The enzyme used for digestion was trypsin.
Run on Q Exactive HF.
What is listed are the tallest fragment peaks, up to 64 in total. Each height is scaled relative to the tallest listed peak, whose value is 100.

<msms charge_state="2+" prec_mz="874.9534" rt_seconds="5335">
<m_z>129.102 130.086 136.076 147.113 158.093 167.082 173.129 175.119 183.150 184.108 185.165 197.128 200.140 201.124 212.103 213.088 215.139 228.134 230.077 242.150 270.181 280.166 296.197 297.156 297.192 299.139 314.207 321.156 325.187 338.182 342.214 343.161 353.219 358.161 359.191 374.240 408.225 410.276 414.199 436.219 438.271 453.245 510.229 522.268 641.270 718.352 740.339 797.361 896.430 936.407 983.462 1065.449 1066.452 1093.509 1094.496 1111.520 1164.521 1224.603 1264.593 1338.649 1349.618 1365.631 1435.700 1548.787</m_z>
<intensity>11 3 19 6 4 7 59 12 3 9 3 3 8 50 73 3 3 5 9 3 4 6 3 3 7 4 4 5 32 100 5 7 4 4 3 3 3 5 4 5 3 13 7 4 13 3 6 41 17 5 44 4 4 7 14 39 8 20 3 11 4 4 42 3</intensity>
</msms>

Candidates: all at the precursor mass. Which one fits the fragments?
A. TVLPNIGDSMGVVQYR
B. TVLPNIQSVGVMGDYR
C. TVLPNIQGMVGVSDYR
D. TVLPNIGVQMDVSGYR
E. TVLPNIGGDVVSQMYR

Best fit: B

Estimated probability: 99%
Annotation: 175.12: y1, 338.18: y2, 510.23: y4, 641.27: y5, 740.34: y6, 797.36: y7, 896.43: y8, 983.46: y9, 1111.52: y10, 1224.60: y11, 1338.65: y12, 1435.70: y13, 718.35: y13^2+, 1548.79: y14, 201.12: b2, 314.21: b3, 158.09: y1-17, 321.16: y2-17, 1093.51: y10-18, 1094.50: y10-17, 296.20: b3-18, 173.13: a2, 184.11: internal-PN-28, 200.14: internal-NI-28, 212.10: internal-PN, 228.13: internal-NI, 242.15: internal-IQ, 325.19: internal-LPN, 438.27: internal-LPNI, 453.25: internal-PNIQ, 136.08: imm Y